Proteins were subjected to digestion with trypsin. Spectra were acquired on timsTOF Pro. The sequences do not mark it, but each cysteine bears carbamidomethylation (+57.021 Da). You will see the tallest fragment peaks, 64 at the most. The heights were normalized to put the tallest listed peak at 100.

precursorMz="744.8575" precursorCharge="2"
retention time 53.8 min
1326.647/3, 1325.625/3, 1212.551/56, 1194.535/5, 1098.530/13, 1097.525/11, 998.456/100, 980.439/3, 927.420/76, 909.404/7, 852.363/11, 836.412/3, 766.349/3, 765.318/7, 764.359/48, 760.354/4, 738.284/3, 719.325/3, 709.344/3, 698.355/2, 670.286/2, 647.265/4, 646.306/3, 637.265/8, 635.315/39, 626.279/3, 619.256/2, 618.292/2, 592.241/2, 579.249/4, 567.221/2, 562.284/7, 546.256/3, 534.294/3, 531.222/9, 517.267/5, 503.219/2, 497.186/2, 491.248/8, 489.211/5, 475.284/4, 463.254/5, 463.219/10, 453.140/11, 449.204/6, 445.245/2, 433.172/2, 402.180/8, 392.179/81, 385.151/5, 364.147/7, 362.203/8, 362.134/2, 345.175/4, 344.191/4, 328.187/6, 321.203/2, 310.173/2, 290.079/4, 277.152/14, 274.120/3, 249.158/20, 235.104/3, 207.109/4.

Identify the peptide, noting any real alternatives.
YLDVAYECLQSK [0.99]

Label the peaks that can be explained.
235.104 int. AY, 249.158 a2, 274.120 int. CL, 277.152 b2, 290.079 int. EC, 328.187 int. LDV, 344.191 y3-18, 345.175 y3-17, 362.203 y3, 364.147 int. AYE, 392.179 b3, 402.180 int. CLQ, 449.204 int. DVAY, 453.140 int. YEC, 463.219 int. VAYE, 463.254 a4, 475.284 y4, 489.211 int. CLQS, 491.248 b4, 531.222 int. ECLQ, 534.294 a5, 562.284 b5, 618.292 y5-17, 635.315 y5, 764.359 y6, 909.404 y7-18, 927.420 y7, 980.439 y8-18, 998.456 y8, 1097.525 y9, 1098.530 y9 isotope, 1194.535 y10-18, 1212.551 y10, 1325.625 y11

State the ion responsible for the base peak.
The annotation at m/z 998.456 is y8, which stands for the last 8 residues (AYECLQSK), charge 1+.